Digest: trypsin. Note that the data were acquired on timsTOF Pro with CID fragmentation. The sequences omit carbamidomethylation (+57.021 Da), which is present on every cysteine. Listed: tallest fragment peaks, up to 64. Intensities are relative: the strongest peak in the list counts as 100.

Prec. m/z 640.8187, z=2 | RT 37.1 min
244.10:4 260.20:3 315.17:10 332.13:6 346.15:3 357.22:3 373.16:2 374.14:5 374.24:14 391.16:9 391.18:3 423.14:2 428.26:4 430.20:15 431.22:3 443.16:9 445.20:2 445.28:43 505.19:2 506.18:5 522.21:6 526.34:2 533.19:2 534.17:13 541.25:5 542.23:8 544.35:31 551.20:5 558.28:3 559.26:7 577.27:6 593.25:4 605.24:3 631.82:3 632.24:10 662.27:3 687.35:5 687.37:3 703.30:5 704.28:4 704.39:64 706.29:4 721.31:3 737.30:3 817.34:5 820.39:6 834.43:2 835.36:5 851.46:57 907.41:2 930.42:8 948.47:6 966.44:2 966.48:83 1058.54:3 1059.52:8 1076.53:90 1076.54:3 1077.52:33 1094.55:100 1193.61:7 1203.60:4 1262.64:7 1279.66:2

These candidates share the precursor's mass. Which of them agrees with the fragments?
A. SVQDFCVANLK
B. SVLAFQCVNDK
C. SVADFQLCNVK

The answer is A. b and y ions matched in the spectrum: 13 for A, 2 for B and 2 for C.

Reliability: very strong
Peaks accounted for: 244.10 = int. QD | 315.17 = b3 | 357.22 = y3-NH3 | 374.24 = y3 | 391.16 = int. QDF | 423.14 = int. DFC | 428.26 = y4-NH3 | 430.20 = b4 | 445.28 = y4 | 522.21 = int. DFCV | 544.35 = y5 | 551.20 = int. QDFC | 559.26 = b5-H2O | 577.27 = b5 | 631.82 = precursor-H2O²⁺ | 687.35 = y6-NH3 | 704.39 = y6 | 737.30 = b6 | 834.43 = y7-NH3 | 851.46 = y7 | 907.41 = b8 | 948.47 = y8-H2O | 966.48 = y8 | 1076.53 = y9-H2O | 1077.52 = y9-NH3 | 1094.55 = y9 | 1193.61 = y10